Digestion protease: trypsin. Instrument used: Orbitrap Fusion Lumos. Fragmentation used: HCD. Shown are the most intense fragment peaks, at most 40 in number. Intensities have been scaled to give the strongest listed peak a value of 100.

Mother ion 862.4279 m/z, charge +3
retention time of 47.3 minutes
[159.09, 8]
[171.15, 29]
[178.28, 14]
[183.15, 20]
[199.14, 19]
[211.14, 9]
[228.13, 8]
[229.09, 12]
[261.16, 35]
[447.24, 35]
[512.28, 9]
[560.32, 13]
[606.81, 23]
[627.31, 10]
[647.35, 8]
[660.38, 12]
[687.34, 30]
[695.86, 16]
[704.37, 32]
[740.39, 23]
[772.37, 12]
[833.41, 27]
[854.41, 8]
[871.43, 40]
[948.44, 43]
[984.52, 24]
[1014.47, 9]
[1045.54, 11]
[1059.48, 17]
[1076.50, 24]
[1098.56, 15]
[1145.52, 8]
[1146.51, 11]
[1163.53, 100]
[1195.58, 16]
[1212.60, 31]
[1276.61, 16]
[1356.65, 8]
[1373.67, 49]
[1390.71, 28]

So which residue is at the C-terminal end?
Lysine, written K.

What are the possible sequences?
VVGQQDLMINNPLSQDEGSLWNK
Probability correct: 0.99

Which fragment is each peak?
1163.53: y10, 1373.67: y12, 948.44: y8, 871.43: b8, 261.16: y2, 447.24: y3, 704.37: y6, 1212.60: b11, 687.34: y12++, 171.15: a2, 833.41: y7, 984.52: b9, 1076.50: y9, 740.39: b7, 183.15: internal-PL-CO, 199.14: b2, 1059.48: y9-NH3, 1276.61: y11, 1195.58: b11-NH3, 1098.56: b10, 560.32: y4, 229.09: internal-NN, 1146.51: y10-NH3, 627.31: b6, 512.28: b5, 211.14: internal-PL, 1145.52: y10-H2O, 1356.65: y12-NH3, 228.13: internal-IN, 159.09: W immonium, 647.35: y5, 854.41: b8-NH3

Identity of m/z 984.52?
The ion observed at m/z 984.52 is b9. It represents the first 9 residues (VVGQQDLMI), charge 1+.

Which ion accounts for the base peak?
The annotation at m/z 1163.53 is y10, which stands for the last 10 residues (SQDEGSLWNK), charge 1+.

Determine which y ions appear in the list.
y2, y3, y4, y5, y6, y7, y8, y9, y10, y11 and y12.